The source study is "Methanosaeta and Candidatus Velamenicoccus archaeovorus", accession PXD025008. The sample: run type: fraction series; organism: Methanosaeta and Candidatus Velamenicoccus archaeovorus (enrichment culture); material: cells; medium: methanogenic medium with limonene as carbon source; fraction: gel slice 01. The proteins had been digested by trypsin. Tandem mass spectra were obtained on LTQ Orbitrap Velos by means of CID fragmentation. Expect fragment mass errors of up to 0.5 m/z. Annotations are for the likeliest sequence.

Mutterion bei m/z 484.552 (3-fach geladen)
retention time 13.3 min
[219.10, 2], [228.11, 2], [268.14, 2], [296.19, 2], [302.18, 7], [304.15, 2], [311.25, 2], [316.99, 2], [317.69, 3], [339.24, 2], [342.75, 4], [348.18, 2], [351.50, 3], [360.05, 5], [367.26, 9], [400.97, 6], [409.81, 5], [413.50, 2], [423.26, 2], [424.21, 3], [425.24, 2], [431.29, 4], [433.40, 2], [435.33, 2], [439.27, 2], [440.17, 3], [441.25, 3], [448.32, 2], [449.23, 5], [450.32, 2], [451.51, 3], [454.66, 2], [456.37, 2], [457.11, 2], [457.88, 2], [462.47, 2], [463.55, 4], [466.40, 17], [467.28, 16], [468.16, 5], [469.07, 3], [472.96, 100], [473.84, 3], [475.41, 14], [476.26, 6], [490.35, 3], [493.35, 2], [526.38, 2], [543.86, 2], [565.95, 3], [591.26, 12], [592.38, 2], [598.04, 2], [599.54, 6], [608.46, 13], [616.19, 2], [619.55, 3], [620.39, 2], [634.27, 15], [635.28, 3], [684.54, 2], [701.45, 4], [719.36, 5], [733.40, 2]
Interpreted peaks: b2 219.10, b7++ 367.26, y7++ 409.81, b4 449.23, b9-H2O++ 472.96, y4 490.35, y5 591.26, y5 isotope 592.38, y11-H2O++ 608.46, b6 634.27, b6 isotope 635.28, y6 719.36
Ranking:
  AM[Oxidation]ETGQVQTGEER	almost certain
Monoisotopic mass: 1450.6358 Da | Share of listed intensity explained: 49% | Bond coverage: 6 of 12 | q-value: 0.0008 | Precursor neutral mass: 1450.634 Da | Order not fixed by the main ion series: A1-M2, E3-T4, G5-Q6, G10-R13